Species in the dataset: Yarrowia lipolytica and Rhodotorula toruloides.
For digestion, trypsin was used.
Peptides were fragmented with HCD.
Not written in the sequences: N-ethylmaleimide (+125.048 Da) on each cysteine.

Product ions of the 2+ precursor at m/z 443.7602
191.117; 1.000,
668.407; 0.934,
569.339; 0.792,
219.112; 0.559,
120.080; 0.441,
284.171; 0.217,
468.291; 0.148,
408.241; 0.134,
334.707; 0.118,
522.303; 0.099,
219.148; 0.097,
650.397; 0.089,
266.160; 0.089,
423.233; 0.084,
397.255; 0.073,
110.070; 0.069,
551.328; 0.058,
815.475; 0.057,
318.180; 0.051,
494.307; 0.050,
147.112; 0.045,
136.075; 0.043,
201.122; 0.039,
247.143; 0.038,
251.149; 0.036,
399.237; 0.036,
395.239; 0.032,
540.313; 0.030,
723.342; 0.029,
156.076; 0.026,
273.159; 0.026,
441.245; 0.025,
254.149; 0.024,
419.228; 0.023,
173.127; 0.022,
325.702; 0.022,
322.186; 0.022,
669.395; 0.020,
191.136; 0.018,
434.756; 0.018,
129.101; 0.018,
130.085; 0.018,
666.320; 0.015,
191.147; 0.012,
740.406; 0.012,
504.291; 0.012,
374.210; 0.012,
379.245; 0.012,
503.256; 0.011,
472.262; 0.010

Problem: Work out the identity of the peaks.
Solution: {"y1+ +K": 147.112, "y2+ +H": 284.171, "y3+ +L": 397.255, "y4+ +A": 468.291, "y5+ +T": 569.339, "y6+ +V": 668.407, "y6++": 334.707, "y7+ +F": 815.475, "y7++": 408.241, "b2+ +AF": 219.112, "b3+ +V": 318.180, "b4+ +T": 419.228, "b7+ +ALH": 740.406, "y1-H2O+": 129.101, "y1-NH3+": 130.085, "y2-H2O+": 266.160, "y3-H2O+": 379.245, "y5-H2O+": 551.328, "y6-H2O+": 650.397, "y6-H2O++": 325.702, "y7-H2O++": 399.237, "a2+": 191.117, "precursor-H2O++": 434.756, "int. VT-CO": 173.127, "int. VT": 201.122, "int. FV-CO": 219.148, "int. FV": 247.143, "int. LH": 251.149, "int. ALH": 322.186, "int. TALH": 423.233, "immonium H": 110.070, "immonium F": 120.080}

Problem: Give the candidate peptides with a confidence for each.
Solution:
* AFVTALHK 0.99